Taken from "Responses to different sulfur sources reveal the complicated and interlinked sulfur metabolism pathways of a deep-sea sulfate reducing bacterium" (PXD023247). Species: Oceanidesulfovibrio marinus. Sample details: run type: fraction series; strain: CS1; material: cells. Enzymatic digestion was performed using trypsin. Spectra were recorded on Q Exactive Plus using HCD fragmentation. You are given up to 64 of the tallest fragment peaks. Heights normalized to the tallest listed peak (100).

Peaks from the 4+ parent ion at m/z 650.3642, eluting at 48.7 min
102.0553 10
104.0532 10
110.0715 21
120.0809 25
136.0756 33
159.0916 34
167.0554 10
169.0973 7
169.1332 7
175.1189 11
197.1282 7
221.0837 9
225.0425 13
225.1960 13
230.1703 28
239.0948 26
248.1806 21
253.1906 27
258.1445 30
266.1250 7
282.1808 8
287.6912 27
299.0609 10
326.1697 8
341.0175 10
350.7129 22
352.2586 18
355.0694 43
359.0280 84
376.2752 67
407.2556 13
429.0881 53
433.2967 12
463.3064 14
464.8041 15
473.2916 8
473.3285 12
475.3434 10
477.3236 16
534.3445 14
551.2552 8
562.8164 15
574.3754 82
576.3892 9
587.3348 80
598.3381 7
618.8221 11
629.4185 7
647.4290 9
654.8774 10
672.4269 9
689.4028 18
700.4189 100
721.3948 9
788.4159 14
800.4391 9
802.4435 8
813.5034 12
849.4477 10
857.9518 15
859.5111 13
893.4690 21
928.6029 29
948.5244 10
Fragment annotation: y1 +K[TMT6plex] (376.2752), y2 +T (477.3236), y3 +P (574.3754), y3 2+ (287.6912), y4 +D (689.4028), y6 +GI (859.5111), y8 2+ +HQ (562.8164), y9 2+ +A (598.3381), y10 2+ +L (654.8774), y13 2+ +GYA (800.4391), y14 2+ +D (857.9518), y15 2+ +A (893.4690), b3 +[TMT6plex]-ATA (473.2916), b4 +N (587.3348), b5 +L (700.4189), b6 +I (813.5034), a5 (672.4269), internal HQ (266.1250), internal IDP (326.1697), Imm-H (110.0715), Imm-Y (136.0756), cleaved tag (230.1703)
Assignment: [TMT6plex]-ATANLIADGYALAHQGIDPTK[TMT6plex] (prob. 99%)
Monoisotopic mass: 2597.4219 Da; Precursor error: +2.2 ppm; Cleavages seen: 14 of 20; Precursor neutral mass: 2597.428 Da